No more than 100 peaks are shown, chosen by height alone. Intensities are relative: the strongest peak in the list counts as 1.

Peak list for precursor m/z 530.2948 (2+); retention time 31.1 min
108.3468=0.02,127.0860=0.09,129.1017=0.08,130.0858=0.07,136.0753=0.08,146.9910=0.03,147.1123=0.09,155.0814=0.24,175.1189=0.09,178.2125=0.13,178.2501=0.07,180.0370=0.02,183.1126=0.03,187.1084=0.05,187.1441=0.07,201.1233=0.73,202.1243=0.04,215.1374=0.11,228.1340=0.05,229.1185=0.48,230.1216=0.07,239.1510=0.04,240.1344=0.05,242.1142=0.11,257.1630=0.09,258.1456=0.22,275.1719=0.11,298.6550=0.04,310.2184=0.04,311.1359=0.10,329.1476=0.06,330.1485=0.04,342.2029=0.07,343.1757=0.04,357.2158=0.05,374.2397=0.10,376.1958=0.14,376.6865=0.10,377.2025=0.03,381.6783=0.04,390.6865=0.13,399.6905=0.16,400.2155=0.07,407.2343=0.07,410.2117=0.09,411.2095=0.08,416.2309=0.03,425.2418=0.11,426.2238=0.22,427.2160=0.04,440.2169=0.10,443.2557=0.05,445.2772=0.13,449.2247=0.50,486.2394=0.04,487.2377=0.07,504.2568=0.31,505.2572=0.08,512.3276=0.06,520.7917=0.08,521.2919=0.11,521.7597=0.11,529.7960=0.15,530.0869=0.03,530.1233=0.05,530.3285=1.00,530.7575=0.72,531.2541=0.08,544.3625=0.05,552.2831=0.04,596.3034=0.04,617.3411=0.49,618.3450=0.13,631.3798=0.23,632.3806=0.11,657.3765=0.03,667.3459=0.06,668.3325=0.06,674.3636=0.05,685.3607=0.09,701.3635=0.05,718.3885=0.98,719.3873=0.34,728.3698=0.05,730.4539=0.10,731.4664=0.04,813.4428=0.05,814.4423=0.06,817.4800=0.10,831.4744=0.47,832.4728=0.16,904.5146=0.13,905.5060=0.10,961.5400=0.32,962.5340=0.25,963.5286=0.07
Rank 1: DLLTLQSNR
Assignment confidence: 99%
Runners-up: none found
Calculated monoisotopic mass: 1058.5720 Da; Precursor error: +2.9 ppm; Backbone bonds with an ion: 6 of 8; From protein: Ferredoxin-dependent glutamate synthase (gltB, M9PRB3); Position in protein: 867-875
Matched peaks: 718.3885: y6; 201.1233: a2; 617.3411: y5; 229.1185: b2; 831.4744: y7; 719.3873: y6 M+1; 504.2568: y4; 832.4728: y7 M+1; 376.1958: y3; 618.3450: y5 M+1; 425.2418: b4-H2O; 521.2919: prec-H2O²⁺; 175.1189: y1; 505.2572: y4 M+1; 342.2029: b3; 230.1216: b2 M+1; 407.2343: y7-H2O²⁺; 487.2377: y4-NH3; 814.4423: y7-NH3; 701.3635: y6-NH3; 443.2557: b4; 486.2394: y4-H2O; 202.1243: a2 M+1; 416.2309: y7²⁺; 377.2025: y3 M+1

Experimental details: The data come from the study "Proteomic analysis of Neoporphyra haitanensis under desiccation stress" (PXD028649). This sample is of Pyropia haitanensis origin. Freeze-dried thalli lysed in SDT buffer, acetone-precipitated, trypsin-digested, desalted; peptides fractionated and analysed by nano-LC (Easy-nLC 1200, PepMap C18) MS/MS on an Orbitrap Fusion Lumos; label-free quantification. Recorded for this sample: material: thalli; treatment: hydrated (control). The proteins were cleaved with trypsin. MS/MS on Orbitrap Fusion Lumos, fragmentation by HCD.